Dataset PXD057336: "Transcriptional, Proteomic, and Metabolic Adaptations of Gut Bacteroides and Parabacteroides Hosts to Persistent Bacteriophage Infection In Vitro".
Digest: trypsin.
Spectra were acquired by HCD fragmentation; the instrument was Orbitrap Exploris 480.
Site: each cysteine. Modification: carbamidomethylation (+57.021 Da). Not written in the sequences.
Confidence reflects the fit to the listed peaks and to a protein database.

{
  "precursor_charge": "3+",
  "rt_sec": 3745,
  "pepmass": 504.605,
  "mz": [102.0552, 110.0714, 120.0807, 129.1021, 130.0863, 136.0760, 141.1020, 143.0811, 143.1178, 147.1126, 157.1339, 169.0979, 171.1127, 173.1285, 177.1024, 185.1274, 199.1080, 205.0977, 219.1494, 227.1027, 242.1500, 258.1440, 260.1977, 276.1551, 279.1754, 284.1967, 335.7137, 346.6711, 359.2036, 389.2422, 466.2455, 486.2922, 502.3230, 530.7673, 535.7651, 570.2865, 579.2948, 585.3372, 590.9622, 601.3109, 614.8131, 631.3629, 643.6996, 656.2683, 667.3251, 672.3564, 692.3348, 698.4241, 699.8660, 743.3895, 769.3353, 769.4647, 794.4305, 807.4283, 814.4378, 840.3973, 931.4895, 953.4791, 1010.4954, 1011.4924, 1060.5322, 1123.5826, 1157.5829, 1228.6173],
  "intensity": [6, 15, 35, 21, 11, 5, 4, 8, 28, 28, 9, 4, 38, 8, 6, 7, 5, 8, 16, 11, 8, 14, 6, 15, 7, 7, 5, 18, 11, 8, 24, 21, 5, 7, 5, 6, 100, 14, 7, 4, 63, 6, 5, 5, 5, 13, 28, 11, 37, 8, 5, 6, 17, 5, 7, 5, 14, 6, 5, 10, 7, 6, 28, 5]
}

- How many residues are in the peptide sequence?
  Length: 13 residues.

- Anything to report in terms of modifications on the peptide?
  No, there is none to report.

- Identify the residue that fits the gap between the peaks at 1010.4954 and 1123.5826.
  Gap: 113.0872 | Match: leucine or isoleucine (L/I) | Residue mass: 113.0841

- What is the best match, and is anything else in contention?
  1) LGIAPEHYEIIEK (good)

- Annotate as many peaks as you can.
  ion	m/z
imm(E)	102.0552
imm(H)	110.0714
y1-H2O	129.1021
y1-NH3	130.0863
imm(Y)	136.0760
int AP-CO	141.1020
a2	143.1178
y1	147.1126
int IA-CO	157.1339
int AP	169.0979
b2	171.1127
int IA	185.1274
int PE-CO	199.1080
int PE	227.1027
int GIA	242.1500
y2-H2O	258.1440
y2	276.1551
b3	284.1967
y3	389.2422
y7++	466.2455
y4	502.3230
y8++	530.7673
y9-H2O++	570.2865
y9++	579.2948
y10++	614.8131
y5	631.3629
int PEHYE	656.2683
y12++	699.8660
y6	794.4305
y7	931.4895
b9	1010.4954
y8	1060.5322
b10	1123.5826
y9	1157.5829
y10	1228.6173
Further peaks fit a co-eluting peptide: TVREVLAAADPELK (3+), giving y2 260.1977, y4 486.2922, b5 585.3372, y6 672.3564, y7 743.3895